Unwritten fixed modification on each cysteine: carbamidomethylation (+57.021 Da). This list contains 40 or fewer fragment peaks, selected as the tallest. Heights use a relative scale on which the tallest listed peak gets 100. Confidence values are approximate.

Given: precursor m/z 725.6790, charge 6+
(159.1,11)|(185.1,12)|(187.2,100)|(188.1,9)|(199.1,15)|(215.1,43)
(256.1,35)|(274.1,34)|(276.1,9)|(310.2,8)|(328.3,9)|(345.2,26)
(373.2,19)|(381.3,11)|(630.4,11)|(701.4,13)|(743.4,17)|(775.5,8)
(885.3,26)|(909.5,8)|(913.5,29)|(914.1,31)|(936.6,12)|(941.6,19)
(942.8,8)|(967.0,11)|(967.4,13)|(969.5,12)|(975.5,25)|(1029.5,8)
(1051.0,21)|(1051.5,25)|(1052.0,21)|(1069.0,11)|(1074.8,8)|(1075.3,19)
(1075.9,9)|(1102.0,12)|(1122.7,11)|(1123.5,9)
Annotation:
159.1 → b2
187.2 → b4^2
256.1 → b3-H2O
274.1 → b3
276.1 → y2-H2O
345.2 → a4
373.2 → b4
381.3 → y3
630.4 → y10^2
743.4 → y12^2
909.5 → b9-H2O
936.6 → y23^3
975.5 → y8
1029.5 → y25^3
1051.0 → y17^2
1074.8 → b19^2
1102.0 → y18^2 or y27-H2O^3
1122.7 → y9
1123.5 → y9+i
Possible sequences:
1) GTDVITLLNTVHYDSDQFKTPQEFNPEHFLDDNHSFK (probable)
Formula: C195H282N50O64
Matched intensity: 52%
Backbone bonds with an ion: 12 of 36
Source protein: Cytochrome P450 2F2 (Cyp2f2, P33267)
Taxon: Mus musculus
Precursor neutral mass: 4348.030 Da

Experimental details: The sample analysed here came from Mus musculus. Protease used: trypsin. Fragment m/z values are accurate only to about 0.5.